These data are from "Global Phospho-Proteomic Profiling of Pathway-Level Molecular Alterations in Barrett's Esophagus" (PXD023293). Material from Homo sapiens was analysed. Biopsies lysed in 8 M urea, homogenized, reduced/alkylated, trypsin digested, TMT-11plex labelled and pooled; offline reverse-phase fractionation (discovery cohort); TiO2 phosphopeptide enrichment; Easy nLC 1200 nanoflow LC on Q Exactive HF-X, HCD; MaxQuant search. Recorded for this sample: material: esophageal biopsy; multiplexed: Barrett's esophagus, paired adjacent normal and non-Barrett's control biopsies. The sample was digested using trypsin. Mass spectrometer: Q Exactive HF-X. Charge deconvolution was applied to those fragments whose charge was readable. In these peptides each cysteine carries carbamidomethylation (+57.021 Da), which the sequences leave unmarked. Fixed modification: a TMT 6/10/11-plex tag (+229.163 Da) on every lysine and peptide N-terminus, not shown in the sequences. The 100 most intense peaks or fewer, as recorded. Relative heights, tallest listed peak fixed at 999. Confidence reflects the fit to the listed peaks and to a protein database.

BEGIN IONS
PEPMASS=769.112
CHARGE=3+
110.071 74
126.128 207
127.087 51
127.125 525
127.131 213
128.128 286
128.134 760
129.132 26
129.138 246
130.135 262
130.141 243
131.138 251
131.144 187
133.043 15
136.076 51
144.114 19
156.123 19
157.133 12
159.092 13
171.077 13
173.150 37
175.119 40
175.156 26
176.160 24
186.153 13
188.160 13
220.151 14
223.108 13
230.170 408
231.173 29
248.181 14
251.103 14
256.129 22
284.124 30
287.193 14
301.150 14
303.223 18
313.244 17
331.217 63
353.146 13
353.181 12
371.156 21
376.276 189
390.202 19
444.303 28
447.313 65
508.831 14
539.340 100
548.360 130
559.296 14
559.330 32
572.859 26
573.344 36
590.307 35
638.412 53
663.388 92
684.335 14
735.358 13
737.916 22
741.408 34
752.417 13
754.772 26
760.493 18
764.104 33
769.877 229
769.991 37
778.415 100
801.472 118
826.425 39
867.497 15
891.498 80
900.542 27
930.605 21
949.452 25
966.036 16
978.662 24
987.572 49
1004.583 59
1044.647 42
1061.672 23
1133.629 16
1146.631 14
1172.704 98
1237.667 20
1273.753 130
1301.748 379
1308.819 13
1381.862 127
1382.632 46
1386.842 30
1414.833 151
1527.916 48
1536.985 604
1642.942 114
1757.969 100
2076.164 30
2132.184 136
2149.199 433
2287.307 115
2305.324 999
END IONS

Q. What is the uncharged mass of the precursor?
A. In daltons, 2304.314, from (m/z − 1.00728) × 3.

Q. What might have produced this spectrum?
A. TLEKNQEILDDTAK, confident

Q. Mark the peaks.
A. 126.128 tag reporter; 127.125 tag reporter; 127.131 tag reporter; 128.128 tag reporter; 128.134 tag reporter; 129.132 tag reporter; 129.138 tag reporter; 130.135 tag reporter; 130.141 tag reporter; 131.138 tag reporter; 131.144 tag reporter; 230.170 whole tag; 231.173 whole tag iso1; 303.223 a1; 331.217 b1; 376.276 y1; 444.303 b2; 447.313 y2; 548.360 y3; 573.344 b3; 663.388 y4; 778.415 y5; 891.498 y6; 930.605 b4; 1004.583 y7; 1044.647 b5; 1133.629 y8; 1172.704 b6; 1273.753 a7; 1301.748 b7; 1386.842 a8; 1414.833 b8; 1527.916 b9; 1642.942 b10; 1757.969 b11; 2305.324 precursor

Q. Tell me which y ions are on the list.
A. y1, y2, y3, y4, y5, y6, y7 and y8.